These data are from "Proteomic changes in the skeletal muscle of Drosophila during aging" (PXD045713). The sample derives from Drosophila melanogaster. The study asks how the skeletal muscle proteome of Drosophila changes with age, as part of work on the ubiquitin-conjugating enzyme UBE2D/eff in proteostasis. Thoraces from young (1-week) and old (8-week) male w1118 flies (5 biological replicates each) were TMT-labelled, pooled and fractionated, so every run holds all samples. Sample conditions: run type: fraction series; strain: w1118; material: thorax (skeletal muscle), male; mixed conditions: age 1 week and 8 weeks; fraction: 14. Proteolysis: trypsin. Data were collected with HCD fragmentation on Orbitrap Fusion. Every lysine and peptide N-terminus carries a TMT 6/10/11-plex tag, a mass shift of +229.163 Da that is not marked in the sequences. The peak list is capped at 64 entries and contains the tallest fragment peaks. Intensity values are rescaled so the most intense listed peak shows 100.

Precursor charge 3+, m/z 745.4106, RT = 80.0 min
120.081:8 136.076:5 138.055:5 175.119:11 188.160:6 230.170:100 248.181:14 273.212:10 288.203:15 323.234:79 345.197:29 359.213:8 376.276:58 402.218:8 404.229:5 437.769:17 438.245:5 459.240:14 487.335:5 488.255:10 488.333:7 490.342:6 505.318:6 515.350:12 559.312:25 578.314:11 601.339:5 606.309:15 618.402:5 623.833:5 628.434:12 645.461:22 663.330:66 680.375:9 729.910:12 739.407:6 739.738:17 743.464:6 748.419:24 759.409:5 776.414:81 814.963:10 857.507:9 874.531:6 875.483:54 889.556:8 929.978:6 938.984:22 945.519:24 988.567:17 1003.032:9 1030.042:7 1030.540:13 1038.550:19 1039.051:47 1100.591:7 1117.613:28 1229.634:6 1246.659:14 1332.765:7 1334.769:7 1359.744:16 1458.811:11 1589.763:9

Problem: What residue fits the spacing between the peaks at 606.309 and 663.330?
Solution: Delta = 57.021; match: glycine (G) (residue mass 57.021).

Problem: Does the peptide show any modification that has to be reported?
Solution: No, none.

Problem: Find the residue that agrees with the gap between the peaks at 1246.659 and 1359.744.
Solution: With a residue mass of 113.084, leucine or isoleucine (L/I) matches the gap of 113.085.

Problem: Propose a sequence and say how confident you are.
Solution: DGGFGIVLENENDLRK
Assignment confidence: confident, 99%

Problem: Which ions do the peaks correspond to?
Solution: {"imm F": 120.081, "cleaved tag": 230.170, "y3 2+": 323.234, "b1": 345.197, "y1": 376.276, "b2": 402.218, "y5 2+": 437.769, "b3": 459.240, "y2-NH3": 515.350, "y7 2+": 559.312, "a4": 578.314, "b4": 606.309, "y8 2+": 623.833, "y3-NH3": 628.434, "y3": 645.461, "b5": 663.330, "y9 2+": 680.375, "y10 2+": 729.910, "p-H2O 3+": 739.407, "p-NH3 3+": 739.738, "y4-NH3": 743.464, "a6": 748.419, "b6": 776.414, "y12 2+": 814.963, "y5-NH3": 857.507, "y5": 874.531, "b7": 875.483, "b15 2+": 929.978, "y15 2+": 945.519, "b8": 988.567, "y7-NH3": 1100.591, "b9": 1117.613, "y8-NH3": 1229.634, "y8": 1246.659, "y9": 1359.744, "y10": 1458.811, "b13": 1589.763}
Probable second peptide in the scan: EEIGTLLEK, 2+, precursor 745.44. Ions: b2 488.255, y2 505.318, b3 601.339, y3 618.402, b5 759.409, y6 889.556